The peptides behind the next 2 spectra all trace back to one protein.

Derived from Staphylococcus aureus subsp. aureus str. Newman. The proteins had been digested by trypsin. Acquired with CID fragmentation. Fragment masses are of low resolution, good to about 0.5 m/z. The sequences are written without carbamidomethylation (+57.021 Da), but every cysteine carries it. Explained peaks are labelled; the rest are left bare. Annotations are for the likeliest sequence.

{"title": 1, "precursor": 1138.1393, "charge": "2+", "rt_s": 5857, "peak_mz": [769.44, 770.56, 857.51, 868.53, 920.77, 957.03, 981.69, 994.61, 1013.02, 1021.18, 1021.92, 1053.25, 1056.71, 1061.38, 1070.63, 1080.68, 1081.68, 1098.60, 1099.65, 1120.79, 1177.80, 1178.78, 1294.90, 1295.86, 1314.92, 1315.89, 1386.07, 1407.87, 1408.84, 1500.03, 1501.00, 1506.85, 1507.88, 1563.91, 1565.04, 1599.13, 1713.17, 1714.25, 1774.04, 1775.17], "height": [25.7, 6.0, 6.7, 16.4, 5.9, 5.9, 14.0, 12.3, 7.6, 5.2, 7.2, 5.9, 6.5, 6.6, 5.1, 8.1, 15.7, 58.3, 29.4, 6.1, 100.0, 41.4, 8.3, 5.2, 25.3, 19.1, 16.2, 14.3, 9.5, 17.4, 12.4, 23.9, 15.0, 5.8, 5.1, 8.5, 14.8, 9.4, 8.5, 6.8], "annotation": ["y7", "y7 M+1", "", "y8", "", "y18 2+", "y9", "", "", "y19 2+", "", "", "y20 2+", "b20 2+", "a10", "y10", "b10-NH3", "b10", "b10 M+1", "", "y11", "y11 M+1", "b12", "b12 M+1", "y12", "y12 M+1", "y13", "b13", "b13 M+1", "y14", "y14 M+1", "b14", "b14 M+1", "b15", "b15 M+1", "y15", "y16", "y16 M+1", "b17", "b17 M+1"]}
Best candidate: YAQSLNVNAHPVIVGPITFVK(+8)
P(correct): 99%

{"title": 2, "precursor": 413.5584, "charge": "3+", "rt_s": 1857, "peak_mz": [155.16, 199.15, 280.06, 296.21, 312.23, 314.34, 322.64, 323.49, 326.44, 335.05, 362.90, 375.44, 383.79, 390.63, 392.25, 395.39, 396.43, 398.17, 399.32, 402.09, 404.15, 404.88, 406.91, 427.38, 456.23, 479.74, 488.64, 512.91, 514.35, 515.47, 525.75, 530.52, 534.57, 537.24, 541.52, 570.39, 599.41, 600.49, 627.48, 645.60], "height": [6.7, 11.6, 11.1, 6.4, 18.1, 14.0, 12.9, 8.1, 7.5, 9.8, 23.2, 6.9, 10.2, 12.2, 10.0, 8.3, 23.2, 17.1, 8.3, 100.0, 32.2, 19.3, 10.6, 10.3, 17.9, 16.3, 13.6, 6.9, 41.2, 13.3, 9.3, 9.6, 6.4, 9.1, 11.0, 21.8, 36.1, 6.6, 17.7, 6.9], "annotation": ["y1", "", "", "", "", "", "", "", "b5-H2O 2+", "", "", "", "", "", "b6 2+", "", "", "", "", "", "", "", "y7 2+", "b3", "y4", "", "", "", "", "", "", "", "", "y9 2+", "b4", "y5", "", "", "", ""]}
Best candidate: R(+10)LFNQNDSVK(+8)
P(correct): 99%

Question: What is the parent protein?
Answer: 5-methyltetrahydropteroyltriglutamate--homocysteine methyltransferase (metE, A6QE38).

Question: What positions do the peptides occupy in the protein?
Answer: YAQSLNVNAHPVIVGPITFVK (143-163), RLFNQNDSVK (356-365).

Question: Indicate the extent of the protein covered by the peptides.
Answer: 4%, that is 31 of 742 residues.